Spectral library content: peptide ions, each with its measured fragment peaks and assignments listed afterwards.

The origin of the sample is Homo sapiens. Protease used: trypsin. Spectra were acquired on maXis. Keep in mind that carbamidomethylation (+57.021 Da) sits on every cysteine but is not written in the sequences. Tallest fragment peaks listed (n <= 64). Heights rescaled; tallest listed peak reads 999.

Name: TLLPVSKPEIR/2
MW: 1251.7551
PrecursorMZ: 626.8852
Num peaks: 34
288.202 63 y(2)
331.113 15
397.249 13
406.209 12
414.749 32 y(7)++
426.281 13
454.270 14 y(8)-H2O++
465.282 22
484.299 22
505.322 16
513.802 19
514.296 124 y(4)
519.823 124 y(9)++
524.355 16
576.356 15 y(10)++
578.273 13
584.291 18
601.819 26
620.865 17
638.348 19 int PVSKPE
642.391 39 y(5)
671.368 16
712.400 37 y(6)-NH3
729.423 126 y(6)
798.425 22
825.601 21
828.501 89 y(7)
881.559 22
925.550 999 y(8)
932.062 23
1003.608 20
1038.614 56 y(9)
1106.654 28
1253.761 312
Confidence: near certain, 99%